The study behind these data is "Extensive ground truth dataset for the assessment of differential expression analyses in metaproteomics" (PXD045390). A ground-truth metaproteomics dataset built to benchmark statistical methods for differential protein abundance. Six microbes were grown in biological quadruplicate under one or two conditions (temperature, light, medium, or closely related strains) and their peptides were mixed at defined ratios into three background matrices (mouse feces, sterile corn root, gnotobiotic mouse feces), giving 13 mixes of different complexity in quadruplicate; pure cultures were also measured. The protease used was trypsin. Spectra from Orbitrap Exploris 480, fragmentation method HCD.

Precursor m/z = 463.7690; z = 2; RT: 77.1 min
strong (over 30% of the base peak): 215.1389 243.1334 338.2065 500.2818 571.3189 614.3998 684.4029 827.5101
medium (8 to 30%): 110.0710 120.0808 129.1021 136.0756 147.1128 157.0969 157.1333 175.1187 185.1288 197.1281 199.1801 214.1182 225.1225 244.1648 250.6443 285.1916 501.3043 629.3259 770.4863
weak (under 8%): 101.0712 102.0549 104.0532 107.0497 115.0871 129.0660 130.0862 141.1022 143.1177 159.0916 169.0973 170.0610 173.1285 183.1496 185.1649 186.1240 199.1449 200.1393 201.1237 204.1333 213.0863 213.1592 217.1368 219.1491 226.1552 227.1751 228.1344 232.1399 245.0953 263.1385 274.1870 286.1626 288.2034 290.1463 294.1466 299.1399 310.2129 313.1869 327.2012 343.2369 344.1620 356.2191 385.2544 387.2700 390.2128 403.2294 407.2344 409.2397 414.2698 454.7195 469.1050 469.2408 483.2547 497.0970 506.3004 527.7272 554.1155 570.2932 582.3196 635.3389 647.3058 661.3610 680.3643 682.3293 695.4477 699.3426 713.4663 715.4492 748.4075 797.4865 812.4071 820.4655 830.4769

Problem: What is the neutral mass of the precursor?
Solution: The expression (m/z − 1.00728) × 2 evaluates to 925.523 Da.

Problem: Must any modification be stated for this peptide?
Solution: Nope.

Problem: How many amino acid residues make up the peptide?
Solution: The peptide is 8 residues long.

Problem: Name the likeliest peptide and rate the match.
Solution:
* ELLAPLDR, 98%

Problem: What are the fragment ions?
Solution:
| m/z | ion |
|---|---|
| 102.0549 | a_1 |
| 141.1022 | internal AP-CO |
| 157.1333 | internal LA-CO |
| 169.0973 | internal AP |
| 175.1187 | y_1 |
| 185.1288 | internal LA |
| 199.1801 | internal LL-CO |
| 215.1389 | a_2 |
| 225.1225 | b_2-H2O |
| 227.1751 | internal LL |
| 243.1334 | b_2 |
| 250.6443 | y_4++ |
| 286.1626 | y_5++ |
| 290.1463 | y_2 |
| 338.2065 | b_3-H2O |
| 356.2191 | b_3 |
| 403.2294 | y_3 |
| 409.2397 | b_4-H2O |
| 483.2547 | y_4-NH3 |
| 500.2818 | y_4 |
| 506.3004 | b_5-H2O |
| 571.3189 | y_5 |
| 684.4029 | y_6 |
| 797.4865 | y_7 |
Probable co-eluting peptide: VGGVLNIVR, charge 2, m/z 463.79; its peaks: b_2 157.0969, b_3 214.1182, y_2 274.1870, b_4 313.1869, y_3 387.2700, y_5 614.3998, y_6 713.4663, y_7 770.4863, y_8 827.5101